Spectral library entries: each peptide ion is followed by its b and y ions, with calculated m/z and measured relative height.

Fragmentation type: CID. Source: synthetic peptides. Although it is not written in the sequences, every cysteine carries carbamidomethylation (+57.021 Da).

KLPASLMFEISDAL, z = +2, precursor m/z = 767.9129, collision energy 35
• 242.186 5 (b2)
• 318.166 2 (y3)
• 339.239 1 (b3)
• 371.220 1 (b7^2+)
• 405.198 10 (y4)
• 410.276 5 (b4)
• 497.308 4 (b5)
• 509.276 1 (b9^2+)
• 518.282 10 (y5)
• 565.818 3 (b10^2+)
• 609.334 3 (b11^2+)
• 610.392 21 (b6)
• 647.325 19 (y6)
• 666.847 16 (b12^2+)
• 702.366 100 (b13^2+)
• 741.433 26 (b7)
• 794.393 19 (y7)
• 888.501 23 (b8)
• 925.434 14 (y8)
• 1017.544 24 (b9)
• 1038.518 3 (y9)
• 1125.550 5 (y10)
• 1130.628 41 (b10)
• 1196.587 1 (y11)
• 1217.660 9 (b11)
• 1293.640 23 (y12)
• 1332.687 8 (b12)
• 1403.724 2 (b13)
• 1406.724 1 (y13)

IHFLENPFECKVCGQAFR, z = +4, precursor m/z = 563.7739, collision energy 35
• 175.119 1 (y1)
• 197.116 1 (y3^2+)
• 251.150 2 (b2)
• 256.155 1 (b4^2+)
• 261.145 1 (y4^2+)
• 320.676 1 (b5^2+)
• 322.187 2 (y2)
• 322.504 2 (y8^3+)
• 369.671 6 (y6^2+)
• 375.848 1 (y9^3+)
• 377.698 6 (b6^2+)
• 393.224 3 (y3)
• 398.219 2 (b3)
• 418.862 3 (y10^3+)
• 419.205 3 (y7^2+)
• 426.224 19 (b7^2+)
• 467.885 2 (y11^3+)
• 472.564 1 (b11^3+)
• 499.758 19 (b8^2+)
• 505.587 3 (b12^3+)
• 511.303 3 (b4)
• 521.283 6 (y4)
• 558.930 1 (b13^3+)
• 578.305 5 (y5)
• 618.959 24 (y15^3+)
• 620.624 3 (b15^3+)
• 627.790 100 (y10^2+)
• 640.345 8 (b5)
• 693.326 2 (b17^3+)
• 701.324 17 (y11^2+)
• 708.342 6 (b11^2+)
• 713.668 4 (y17^3+)
• 738.335 9 (y6)
• 749.850 21 (y12^2+)
• 754.388 37 (b6)
• 757.877 4 (b12^2+)
• 806.872 2 (y13^2+)
• 837.404 5 (y7)
• 837.892 5 (b13^2+)
• 851.441 1 (b7)
• 866.403 1 (b14^2+)
• 927.935 1 (y15^2+)
• 930.432 1 (b15^2+)
• 965.499 1 (y8)
• 965.951 1 (b16^2+)
• 998.509 1 (b8)
• 1001.469 1 (y16^2+)
• 1039.485 1 (b17^2+)
• 1125.529 1 (y9)
• 1415.678 1 (b11)

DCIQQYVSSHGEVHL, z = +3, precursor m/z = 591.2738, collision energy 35
• 184.618 1 (y3^2+)
• 249.140 2 (y4^2+)
• 269.161 4 (y2)
• 276.065 28 (b2)
• 346.180 5 (y6^2+)
• 368.229 7 (y3)
• 389.149 11 (b3)
• 433.212 23 (y8^2+)
• 482.746 22 (y9^2+)
• 497.272 8 (y4)
• 517.208 11 (b4)
• 554.293 21 (y5)
• 564.278 42 (y10^2+)
• 609.764 2 (b10^2+)
• 628.307 44 (y11^2+)
• 638.275 2 (b11^2+)
• 645.266 7 (b5)
• 691.352 5 (y6)
• 692.336 67 (y12^2+)
• 702.796 6 (b12^2+)
• 748.878 100 (y13^2+)
• 752.330 4 (b13^2+)
• 778.384 6 (y7)
• 808.329 9 (b6)
• 820.860 36 (b14^2+)
• 865.416 6 (y8)
• 907.398 5 (b7)
• 964.485 3 (y9)
• 994.430 2 (b8)
• 1081.462 1 (b9)
• 1127.548 1 (y10)
• 1255.607 1 (y11)
• 1275.542 1 (b11)
• 1404.585 1 (b12)
• 1503.653 1 (b13)

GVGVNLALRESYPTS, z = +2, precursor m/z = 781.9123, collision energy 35
• 304.150 32 (y3)
• 313.187 1 (b4)
• 420.198 1 (y7^2+)
• 427.230 1 (b5)
• 440.772 1 (b9^2+)
• 467.214 13 (y4)
• 476.740 1 (y8^2+)
• 505.293 1 (b10^2+)
• 512.259 1 (y9^2+)
• 540.314 2 (b6)
• 548.809 1 (b11^2+)
• 554.246 1 (y5)
• 611.351 2 (b7)
• 625.822 1 (y11^2+)
• 630.341 2 (b12^2+)
• 675.357 1 (y12^2+)
• 678.867 5 (b13^2+)
• 683.288 3 (y6)
• 703.867 1 (y13^2+)
• 724.435 3 (b8)
• 729.391 10 (b14^2+)
• 753.402 3 (y14^2+)
• 839.389 10 (y7)
• 880.536 7 (b9)
• 952.473 7 (y8)
• 1009.579 6 (b10)
• 1023.511 8 (y9)
• 1096.611 23 (b11)
• 1136.595 2 (y10)
• 1250.638 4 (y11)
• 1259.674 100 (b12)
• 1406.727 1 (y13)
• 1457.775 1 (b14)

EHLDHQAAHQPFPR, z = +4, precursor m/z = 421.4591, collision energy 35
• 175.119 3 (y1)
• 210.124 1 (y3^2+)
• 248.114 1 (b4^2+)
• 254.117 1 (b6^3+)
• 258.650 28 (y4^2+)
• 261.142 1 (y6^3+)
• 267.109 4 (b2)
• 272.172 21 (y2)
• 301.475 1 (b8^3+)
• 308.500 1 (y8^3+)
• 316.643 3 (b5^2+)
• 322.679 5 (y5^2+)
• 347.162 27 (b9^3+)
• 351.186 9 (y9^3+)
• 380.193 1 (b3)
• 380.672 9 (b6^2+)
• 389.848 24 (b10^3+)
• 391.209 4 (y6^2+)
• 396.872 16 (y10^3+)
• 416.191 1 (b7^2+)
• 419.240 1 (y3)
• 426.727 1 (y7^2+)
• 435.215 19 (y11^3+)
• 451.709 4 (b8^2+)
• 462.246 22 (y8^2+)
• 471.222 2 (b12^3+)
• 472.909 51 (y12^3+)
• 495.220 2 (b4)
• 503.573 2 (b13^3+)
• 516.293 100 (y4)
• 518.596 9 (y13^3+)
• 520.239 14 (b9^2+)
• 526.275 6 (y9^2+)
• 584.268 4 (b10^2+)
• 632.279 4 (b5)
• 644.352 2 (y5)
• 781.410 1 (y6)
• 831.374 1 (b7)
• 852.448 1 (y7)
• 902.411 1 (b8)
• 923.485 1 (y8)
• 1039.470 1 (b9)

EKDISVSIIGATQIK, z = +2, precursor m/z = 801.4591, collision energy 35
• 258.145 9 (b2)
• 260.197 4 (y2)
• 373.172 15 (b3)
• 380.198 4 (b7^2+)
• 388.255 9 (y3)
• 422.269 4 (y8^2+)
• 486.256 20 (b4)
• 489.303 19 (y4)
• 493.282 2 (b9^2+)
• 515.319 6 (y10^2+)
• 557.311 11 (b11^2+)
• 560.340 17 (y5)
• 573.288 11 (b5)
• 607.835 6 (b12^2+)
• 615.377 8 (y12^2+)
• 617.362 100 (y6)
• 672.356 20 (b6)
• 728.406 18 (b14^2+)
• 730.446 74 (y7)
• 736.938 20 (y14^2+)
• 759.388 32 (b7)
• 843.530 27 (y8)
• 872.472 21 (b8)
• 930.562 96 (y9)
• 985.556 31 (b9)
• 1029.630 48 (y10)
• 1042.578 11 (b10)
• 1113.615 18 (b11)
• 1116.662 78 (y11)
• 1214.663 6 (b12)
• 1229.746 19 (y12)
• 1342.721 7 (b13)
• 1344.773 23 (y13)
• 1455.805 13 (b14)

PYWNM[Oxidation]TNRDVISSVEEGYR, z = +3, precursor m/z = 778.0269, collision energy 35
• 261.123 10 (b2)
• 327.148 1 (y5^2+)
• 338.182 2 (y2)
• 376.682 2 (y6^2+)
• 395.204 15 (y3)
• 420.198 2 (y7^2+)
• 447.203 6 (b3)
• 463.714 1 (y8^2+)
• 520.256 2 (y9^2+)
• 524.246 19 (y4)
• 540.240 8 (b8^2+)
• 561.246 5 (b4)
• 597.753 66 (b9^2+)
• 627.304 2 (y11^2+)
• 647.288 98 (b10^2+)
• 653.289 58 (y5)
• 703.830 71 (b11^2+)
• 708.281 3 (b5)
• 747.346 25 (b12^2+)
• 752.357 25 (y6)
• 762.376 8 (y13^2+)
• 790.862 4 (b13^2+)
• 809.329 2 (b6)
• 812.900 13 (y14^2+)
• 839.389 38 (y7)
• 840.396 18 (b14^2+)
• 904.917 15 (b15^2+)
• 923.372 3 (b7)
• 926.421 100 (y8)
• 943.439 20 (y16^2+)
• 969.439 12 (b16^2+)
• 997.949 3 (b17^2+)
• 1036.479 92 (y17^2+)
• 1039.505 50 (y9)
• 1079.473 3 (b8)
• 1079.481 3 (b18^2+)
• 1118.010 19 (y18^2+)
• 1138.574 7 (y10)
• 1194.500 3 (b9)
• 1253.601 3 (y11)
• 1293.568 11 (b10)
• 1406.652 2 (b11)
• 1409.702 1 (y12)
• 1580.716 1 (b13)
• 1679.785 1 (b14)

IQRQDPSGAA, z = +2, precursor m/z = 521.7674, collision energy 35
• 161.092 1 (y2)
• 218.114 2 (y3)
• 242.150 5 (b2)
• 305.146 1 (y4)
• 321.172 1 (b5^2+)
• 369.698 1 (b6^2+)
• 398.251 5 (b3)
• 401.196 1 (y8^2+)
• 402.198 29 (y5)
• 413.214 6 (b7^2+)
• 441.725 11 (b8^2+)
• 465.225 3 (y9^2+)
• 477.244 100 (b9^2+)
• 517.225 1 (y6)
• 526.310 1 (b4)
• 641.337 36 (b5)
• 645.284 1 (y7)
• 738.389 2 (b6)
• 801.385 12 (y8)
• 825.421 7 (b7)
• 882.443 4 (b8)
• 929.444 1 (y9)

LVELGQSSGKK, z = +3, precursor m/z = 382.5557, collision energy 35
• 138.108 1 (y2^2+)
• 147.113 3 (y1)
• 166.618 1 (y3^2+)
• 210.134 1 (y4^2+)
• 213.160 100 (b2)
• 253.650 4 (y5^2+)
• 275.208 1 (y2)
• 317.680 2 (y6^2+)
• 332.229 4 (y3)
• 342.202 13 (b3)
• 346.190 38 (y7^2+)
• 402.732 64 (y8^2+)
• 419.261 6 (y4)
• 455.286 6 (b4)
• 500.277 2 (b10^2+)
• 506.293 9 (y5)
• 512.308 3 (b5)
• 516.788 88 (y10^2+)
• 634.352 1 (y6)
• 640.366 2 (b6)
• 691.373 6 (y7)
• 727.398 1 (b7)
• 804.457 1 (y8)
• 814.430 1 (b8)
• 871.452 1 (b9)

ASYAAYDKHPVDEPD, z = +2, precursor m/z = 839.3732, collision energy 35
• 322.140 3 (b3)
• 360.140 2 (y3)
• 393.177 6 (b4)
• 464.214 4 (b5)
• 475.167 4 (y4)
• 504.233 4 (b9^2+)
• 552.759 4 (b10^2+)
• 574.235 2 (y5)
• 602.293 12 (b11^2+)
• 627.277 9 (b6)
• 643.288 5 (y11^2+)
• 659.807 38 (b12^2+)
• 671.288 49 (y6)
• 724.328 100 (b13^2+)
• 742.304 14 (b7)
• 760.339 7 (y13^2+)
• 772.854 35 (b14^2+)
• 808.347 27 (y7)
• 870.399 5 (b8)
• 936.442 30 (y8)
• 1007.458 3 (b9)
• 1051.469 17 (y9)
• 1203.579 20 (b11)
• 1214.532 12 (y10)
• 1285.570 6 (y11)
• 1318.606 24 (b12)
• 1356.607 2 (y12)
• 1447.649 38 (b13)
• 1519.670 1 (y13)

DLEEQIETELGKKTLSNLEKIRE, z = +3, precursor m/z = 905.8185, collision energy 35
• 304.162 2 (y2)
• 358.161 7 (b3)
• 394.237 1 (y6^2+)
• 417.246 3 (y3)
• 451.259 2 (y7^2+)
• 487.203 8 (b4)
• 494.775 3 (y8^2+)
• 545.341 13 (y4)
• 551.317 2 (y9^2+)
• 601.841 6 (y10^2+)
• 615.262 9 (b5)
• 665.888 11 (y11^2+)
• 674.383 10 (y5)
• 693.343 5 (b12^2+)
• 728.346 11 (b6)
• 729.936 9 (y12^2+)
• 757.391 5 (b13^2+)
• 758.446 40 (y13^2+)
• 807.915 3 (b14^2+)
• 814.988 25 (y14^2+)
• 857.389 30 (b7)
• 864.457 9 (b15^2+)
• 879.510 22 (y15^2+)
• 907.973 1 (b16^2+)
• 930.033 48 (y16^2+)
• 958.436 6 (b8)
• 964.994 5 (b17^2+)
• 988.542 21 (y8)
• 994.555 100 (y17^2+)
• 1021.536 5 (b18^2+)
• 1051.097 42 (y18^2+)
• 1086.057 4 (b19^2+)
• 1087.479 8 (b9)
• 1101.626 11 (y9)
• 1115.126 58 (y19^2+)
• 1150.105 5 (b20^2+)
• 1179.647 75 (y20^2+)
• 1200.563 5 (b10)
• 1202.674 14 (y10)
• 1206.647 8 (b21^2+)
• 1244.169 51 (y21^2+)
• 1257.584 4 (b11)
• 1284.698 3 (b22^2+)
• 1300.711 1 (y22^2+)
• 1330.769 7 (y11)
• 1385.679 1 (b12)
• 1458.864 1 (y12)
• 1513.774 2 (b13)
• 1515.885 1 (y13)
• 1614.822 1 (b14)
• 1628.969 1 (y14)
• 1727.906 1 (b15)
• 1814.938 1 (b16)
• 1859.060 1 (y16)

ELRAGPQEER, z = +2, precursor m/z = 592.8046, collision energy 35
• 175.119 8 (y1)
• 243.134 1 (b2)
• 264.150 1 (b5^2+)
• 304.162 12 (y2)
• 329.661 1 (y5^2+)
• 358.172 1 (y6^2+)
• 393.691 1 (y7^2+)
• 399.235 7 (b3)
• 433.204 3 (y3)
• 441.227 1 (b8^2+)
• 470.272 3 (b4)
• 471.741 6 (y8^2+)
• 527.294 4 (b5)
• 528.283 100 (y9^2+)
• 561.263 12 (y4)
• 624.346 1 (b6)
• 658.315 7 (y5)
• 715.337 11 (y6)
• 752.405 6 (b7)
• 786.374 18 (y7)
• 881.448 22 (b8)
• 942.475 3 (y8)
• 1010.490 25 (b9)
• 1055.559 1 (y9)